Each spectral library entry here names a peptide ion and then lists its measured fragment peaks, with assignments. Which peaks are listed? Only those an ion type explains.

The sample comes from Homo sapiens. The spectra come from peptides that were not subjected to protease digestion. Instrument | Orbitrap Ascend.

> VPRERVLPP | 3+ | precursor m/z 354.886
116.071 32 y1
213.124 95 y2
621.344 16 b5-NH3
638.374 406 b5
709.447 133 a6
737.443 143 b6
751.458 108 int. PRERVL
822.531 999 a7
850.526 758 b7
866.515 20 y7
963.576 115 y8
Posterior probability: 0.99

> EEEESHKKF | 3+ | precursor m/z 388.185
110.071 430 imm. H
120.081 999 imm. F
166.087 284 y1
241.083 558 b2-H2O
294.182 260 y2
443.724 989 y7-H2O²⁺
452.729 416 y7²⁺
499.238 769 b8²⁺
646.370 851 y5
757.400 644 y6-H2O
Posterior probability: 0.98

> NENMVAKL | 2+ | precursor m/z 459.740
132.102 197 y1
216.098 680 a2
226.083 537 b2-H2O
227.066 212 b2-NH3
244.093 684 b2
260.197 799 y2
331.234 833 y3
345.158 389 int. NMV
358.136 215 b3
430.303 433 y4
489.177 210 b4
561.343 342 y5
658.359 178 y6-NH3
675.387 999 y6
804.430 147 y7
Posterior probability: 0.99